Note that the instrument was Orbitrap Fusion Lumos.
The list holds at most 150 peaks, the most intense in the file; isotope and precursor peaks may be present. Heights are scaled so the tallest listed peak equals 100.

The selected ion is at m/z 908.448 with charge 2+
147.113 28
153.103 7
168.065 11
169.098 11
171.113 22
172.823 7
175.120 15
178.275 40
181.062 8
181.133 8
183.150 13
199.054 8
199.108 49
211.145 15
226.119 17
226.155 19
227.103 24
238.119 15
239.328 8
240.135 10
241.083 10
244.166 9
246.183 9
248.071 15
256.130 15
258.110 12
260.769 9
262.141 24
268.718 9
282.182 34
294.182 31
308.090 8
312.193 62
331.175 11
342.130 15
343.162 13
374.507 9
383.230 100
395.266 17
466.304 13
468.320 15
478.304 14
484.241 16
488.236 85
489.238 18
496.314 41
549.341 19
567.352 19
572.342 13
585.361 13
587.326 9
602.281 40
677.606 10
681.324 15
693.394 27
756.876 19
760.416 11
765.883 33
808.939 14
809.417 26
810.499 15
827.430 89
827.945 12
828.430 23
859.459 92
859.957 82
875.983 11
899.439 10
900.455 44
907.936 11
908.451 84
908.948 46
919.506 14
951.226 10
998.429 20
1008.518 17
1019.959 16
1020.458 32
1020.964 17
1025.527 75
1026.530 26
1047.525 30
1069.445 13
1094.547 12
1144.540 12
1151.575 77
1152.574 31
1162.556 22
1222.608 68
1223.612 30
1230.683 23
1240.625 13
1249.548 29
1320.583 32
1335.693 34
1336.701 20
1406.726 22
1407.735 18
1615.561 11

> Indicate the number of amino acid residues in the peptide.
Peptide length = 17 residues.

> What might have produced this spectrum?
TPLALAGS(ph)PTPKNPEDK
Probability correct: 0.99

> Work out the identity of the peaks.
147.113	y1
262.141	y2
488.236	y4
602.281	y5
827.430	y7
1025.527	y9
1249.548	y11
1320.583	y12
199.108	b2
312.193	b3
383.230	b4
496.314	b5
567.352	b6
1094.547	y10-98
1151.575	y11-98
1222.608	y12-98
1335.693	y13-98
1406.726	y14-98
760.416	y15-98(2+)
808.939	y16-98(2+)
294.182	b3-18
478.304	b5-18
549.341	b6-18
693.394	b8-98
1230.683	b13-98
171.113	a2
468.320	a5
859.459	parent-98(2+)
899.439	parent-18(2+)
908.451	parent(2+)
183.150	internal PL-28
211.145	internal PL
226.155	internal PK
227.103	internal PE
282.182	internal PLA
342.130	internal PED
395.266	internal PLAL
466.304	internal PLALA
681.324	internal PKNPED
489.238	y4 M+1
828.430	y7 M+1
859.957	parent-98(2+) M+1
908.948	parent(2+) M+1
1026.530	y9 M+1
1152.574	y11-98 M+1
1223.612	y12-98 M+1
1336.701	y13-98 M+1
1407.735	y14-98 M+1